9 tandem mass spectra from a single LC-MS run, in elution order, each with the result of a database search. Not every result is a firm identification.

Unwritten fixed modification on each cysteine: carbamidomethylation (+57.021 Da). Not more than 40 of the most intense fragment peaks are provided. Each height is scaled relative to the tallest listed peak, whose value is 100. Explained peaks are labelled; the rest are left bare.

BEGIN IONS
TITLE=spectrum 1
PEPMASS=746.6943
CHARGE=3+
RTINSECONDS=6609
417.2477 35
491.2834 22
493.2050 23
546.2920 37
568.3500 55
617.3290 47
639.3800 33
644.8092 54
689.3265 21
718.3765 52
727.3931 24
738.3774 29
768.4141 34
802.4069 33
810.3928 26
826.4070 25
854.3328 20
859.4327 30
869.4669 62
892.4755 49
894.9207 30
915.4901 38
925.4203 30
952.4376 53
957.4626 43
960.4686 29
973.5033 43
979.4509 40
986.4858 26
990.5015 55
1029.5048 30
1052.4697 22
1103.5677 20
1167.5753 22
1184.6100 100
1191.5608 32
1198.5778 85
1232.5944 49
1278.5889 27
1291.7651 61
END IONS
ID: no peptide assigned

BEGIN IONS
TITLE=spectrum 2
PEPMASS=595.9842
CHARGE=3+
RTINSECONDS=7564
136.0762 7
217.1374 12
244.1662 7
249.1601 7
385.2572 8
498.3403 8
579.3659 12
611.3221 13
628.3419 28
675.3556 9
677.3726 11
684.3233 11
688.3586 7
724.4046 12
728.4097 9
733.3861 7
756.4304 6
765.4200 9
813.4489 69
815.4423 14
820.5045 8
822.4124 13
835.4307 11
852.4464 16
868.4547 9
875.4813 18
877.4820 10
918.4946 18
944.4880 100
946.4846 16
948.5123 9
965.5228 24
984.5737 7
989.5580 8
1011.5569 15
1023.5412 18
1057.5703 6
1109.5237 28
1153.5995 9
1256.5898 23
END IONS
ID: none found
Several fragments fit a peptide of similar m/z: MLMGEEIPLR (2+), giving y(3) = 385.2572; y(4) = 498.3403; y(6) = 756.4304; y(7) = 813.4489; y(8) = 944.4880; y(9) = 1057.5703

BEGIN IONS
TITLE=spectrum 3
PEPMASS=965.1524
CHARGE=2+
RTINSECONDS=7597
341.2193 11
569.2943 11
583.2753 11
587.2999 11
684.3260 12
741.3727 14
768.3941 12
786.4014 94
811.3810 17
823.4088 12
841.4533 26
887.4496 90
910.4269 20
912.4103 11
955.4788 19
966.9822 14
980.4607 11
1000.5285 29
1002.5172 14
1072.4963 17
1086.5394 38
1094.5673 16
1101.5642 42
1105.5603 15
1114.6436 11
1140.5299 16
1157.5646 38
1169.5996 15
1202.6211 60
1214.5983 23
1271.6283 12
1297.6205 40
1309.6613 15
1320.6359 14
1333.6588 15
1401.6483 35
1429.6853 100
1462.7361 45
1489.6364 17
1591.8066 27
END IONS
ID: unknown

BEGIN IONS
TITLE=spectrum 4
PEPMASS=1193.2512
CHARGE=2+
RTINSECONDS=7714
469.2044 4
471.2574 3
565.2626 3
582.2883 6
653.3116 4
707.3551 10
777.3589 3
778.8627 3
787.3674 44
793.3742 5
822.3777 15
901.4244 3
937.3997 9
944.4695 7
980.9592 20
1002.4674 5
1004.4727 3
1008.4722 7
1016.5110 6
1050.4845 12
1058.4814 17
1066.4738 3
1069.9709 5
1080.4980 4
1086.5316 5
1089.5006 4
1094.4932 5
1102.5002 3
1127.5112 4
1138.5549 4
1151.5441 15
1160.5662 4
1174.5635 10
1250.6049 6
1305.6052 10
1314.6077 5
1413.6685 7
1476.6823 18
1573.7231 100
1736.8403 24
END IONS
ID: unassigned

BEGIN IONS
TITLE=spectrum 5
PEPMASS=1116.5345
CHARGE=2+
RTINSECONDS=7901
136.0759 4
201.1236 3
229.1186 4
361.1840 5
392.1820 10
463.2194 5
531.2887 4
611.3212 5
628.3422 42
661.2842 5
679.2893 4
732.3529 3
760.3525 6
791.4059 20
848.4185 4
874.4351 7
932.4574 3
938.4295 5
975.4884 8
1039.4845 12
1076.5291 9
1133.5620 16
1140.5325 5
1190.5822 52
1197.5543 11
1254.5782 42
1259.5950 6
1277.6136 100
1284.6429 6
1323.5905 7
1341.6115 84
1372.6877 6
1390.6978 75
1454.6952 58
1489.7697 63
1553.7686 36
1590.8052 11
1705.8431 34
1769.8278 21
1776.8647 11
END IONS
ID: no reliable match

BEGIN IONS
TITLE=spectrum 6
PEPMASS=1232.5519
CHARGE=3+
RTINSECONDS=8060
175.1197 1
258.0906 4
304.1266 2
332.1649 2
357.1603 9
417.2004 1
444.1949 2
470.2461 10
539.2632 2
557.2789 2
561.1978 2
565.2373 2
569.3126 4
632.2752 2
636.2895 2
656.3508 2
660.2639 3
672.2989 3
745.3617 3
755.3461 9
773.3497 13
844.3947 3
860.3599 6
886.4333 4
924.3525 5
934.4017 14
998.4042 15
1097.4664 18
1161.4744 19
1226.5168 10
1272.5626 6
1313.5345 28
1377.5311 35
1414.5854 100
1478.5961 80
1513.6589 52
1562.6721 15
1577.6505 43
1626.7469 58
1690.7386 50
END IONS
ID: unknown

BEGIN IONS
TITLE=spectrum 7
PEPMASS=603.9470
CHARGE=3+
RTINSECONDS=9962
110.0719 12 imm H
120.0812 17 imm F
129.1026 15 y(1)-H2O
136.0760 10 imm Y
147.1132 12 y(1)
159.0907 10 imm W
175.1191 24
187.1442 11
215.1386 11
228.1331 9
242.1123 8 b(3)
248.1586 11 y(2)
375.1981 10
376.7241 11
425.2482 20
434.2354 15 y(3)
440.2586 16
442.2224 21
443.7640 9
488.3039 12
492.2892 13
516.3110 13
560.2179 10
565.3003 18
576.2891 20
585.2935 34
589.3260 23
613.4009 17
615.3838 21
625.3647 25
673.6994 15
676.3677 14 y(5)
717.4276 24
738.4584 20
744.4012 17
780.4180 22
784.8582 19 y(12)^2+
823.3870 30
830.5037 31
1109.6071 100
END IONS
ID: SGPYGFHEMQELWTK
Confidence in the match: 0.75

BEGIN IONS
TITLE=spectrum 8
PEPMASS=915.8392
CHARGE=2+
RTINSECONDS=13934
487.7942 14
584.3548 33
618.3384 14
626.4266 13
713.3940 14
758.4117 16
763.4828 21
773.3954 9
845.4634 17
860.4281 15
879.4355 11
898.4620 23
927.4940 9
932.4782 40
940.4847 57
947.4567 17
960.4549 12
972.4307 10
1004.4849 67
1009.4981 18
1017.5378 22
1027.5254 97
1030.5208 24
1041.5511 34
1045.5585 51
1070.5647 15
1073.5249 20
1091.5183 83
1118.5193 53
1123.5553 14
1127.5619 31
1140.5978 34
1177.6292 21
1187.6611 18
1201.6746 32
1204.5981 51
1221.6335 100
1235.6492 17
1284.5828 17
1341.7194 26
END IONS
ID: none found
Several fragments fit a peptide of similar m/z: VLVVYSNSPSPVVVVLSGSM[Oxidation]EPALQR (3+), giving y(5) = 584.3548; y(6) = 713.3940; y(7) = 860.4281; y(8) = 947.4567; y(9) = 1004.4849; y(10) = 1091.5183; y(11) = 1204.5981

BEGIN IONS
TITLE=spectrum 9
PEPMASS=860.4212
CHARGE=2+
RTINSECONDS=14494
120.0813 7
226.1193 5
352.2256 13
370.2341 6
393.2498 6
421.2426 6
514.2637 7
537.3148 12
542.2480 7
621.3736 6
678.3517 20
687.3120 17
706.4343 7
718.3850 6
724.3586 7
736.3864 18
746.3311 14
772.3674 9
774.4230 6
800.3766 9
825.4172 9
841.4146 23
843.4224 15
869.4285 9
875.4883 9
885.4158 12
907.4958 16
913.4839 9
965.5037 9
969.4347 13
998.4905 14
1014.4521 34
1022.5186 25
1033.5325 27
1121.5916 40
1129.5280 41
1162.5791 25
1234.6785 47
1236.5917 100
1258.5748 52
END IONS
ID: no confident match

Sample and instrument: The study's record names Homo sapiens and Toxoplasma gondii RH. The sample: strain: RH AP2XII-1 mAID / AP2XI-2 mAID; material: infected human foreskin fibroblast cells; genotype: AP2XII-1 and AP2XI-2 conditional double knockdown (auxin-inducible degron); treatment: indole-3-acetic acid (AP2 depletion); time: 48 h; medium: DMEM with 10% fetal bovine serum. Proteins were cut into peptides with trypsin. Tandem mass spectra were obtained on Q Exactive HF.